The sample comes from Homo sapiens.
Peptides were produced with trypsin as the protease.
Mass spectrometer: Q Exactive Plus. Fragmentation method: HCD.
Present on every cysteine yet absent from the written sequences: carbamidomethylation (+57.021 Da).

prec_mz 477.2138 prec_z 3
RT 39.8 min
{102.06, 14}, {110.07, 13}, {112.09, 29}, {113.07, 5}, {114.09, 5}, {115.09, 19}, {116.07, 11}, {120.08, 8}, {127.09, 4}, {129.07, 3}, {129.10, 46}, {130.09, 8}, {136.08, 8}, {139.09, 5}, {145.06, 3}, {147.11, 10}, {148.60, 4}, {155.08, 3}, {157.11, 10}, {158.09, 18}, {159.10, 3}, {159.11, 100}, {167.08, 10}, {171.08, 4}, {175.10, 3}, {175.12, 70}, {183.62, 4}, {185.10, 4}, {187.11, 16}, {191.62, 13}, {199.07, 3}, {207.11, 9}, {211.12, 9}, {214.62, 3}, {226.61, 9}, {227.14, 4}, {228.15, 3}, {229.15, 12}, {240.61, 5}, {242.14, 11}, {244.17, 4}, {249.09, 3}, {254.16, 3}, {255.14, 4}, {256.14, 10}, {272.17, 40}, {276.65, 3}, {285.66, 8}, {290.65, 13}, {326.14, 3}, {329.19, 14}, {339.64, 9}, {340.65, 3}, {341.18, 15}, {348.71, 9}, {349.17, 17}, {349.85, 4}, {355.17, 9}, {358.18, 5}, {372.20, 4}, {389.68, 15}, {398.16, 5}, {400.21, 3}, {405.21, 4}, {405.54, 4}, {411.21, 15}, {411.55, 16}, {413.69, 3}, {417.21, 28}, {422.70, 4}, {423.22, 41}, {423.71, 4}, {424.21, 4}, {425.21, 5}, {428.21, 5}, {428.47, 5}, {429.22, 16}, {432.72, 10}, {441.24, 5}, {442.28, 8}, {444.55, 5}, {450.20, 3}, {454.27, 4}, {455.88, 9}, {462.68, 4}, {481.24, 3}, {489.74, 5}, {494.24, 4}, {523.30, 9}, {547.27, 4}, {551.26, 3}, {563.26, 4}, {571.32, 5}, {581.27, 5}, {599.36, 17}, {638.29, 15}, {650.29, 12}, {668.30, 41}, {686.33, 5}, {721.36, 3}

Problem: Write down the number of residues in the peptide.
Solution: Residue count: 11.

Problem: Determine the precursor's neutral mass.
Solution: From (m/z − 1.00728) × 3 we get 1428.620 Da.

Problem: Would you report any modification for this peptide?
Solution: Yes. Reportable: phosphorylation on S3 and oxidation on M10.

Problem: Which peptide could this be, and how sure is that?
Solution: RRS(+79.97)AEDELAM(+15.99)R
Confidence: 99%

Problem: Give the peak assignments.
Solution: {"175.12": "y1+", "112.09": "imm R-NH3", "158.09": "y1-NH3+", "349.17": "b6-H3PO4++", "102.06": "imm E", "329.19": "y3-CH4SO+", "191.62": "b3-H3PO4++", "157.11": "b2++", "455.88": "p-CH4SO+++", "442.28": "y4-CH4SO+", "240.61": "b3++", "571.32": "y5-CH4SO+", "444.55": "p-H3PO4+++", "398.16": "b6++", "227.14": "b4-H3PO4++", "462.68": "b7++", "148.60": "b2-NH3++", "340.65": "b5++", "413.69": "b7-H3PO4++", "551.26": "b4+"}

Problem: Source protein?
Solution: Exosome complex component RRP4 (EXOSC2, Q13868), residues 122 to 132.

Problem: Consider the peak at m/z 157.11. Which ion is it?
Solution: The signal at m/z 157.11 is annotated b2++: the first 2 residues (RR), charge 2+.

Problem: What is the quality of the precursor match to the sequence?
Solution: The error is +1.0 ppm relative to the theoretical m/z of 477.2133.

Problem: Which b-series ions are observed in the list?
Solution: b2, b3, b4, b5, b6 and b7.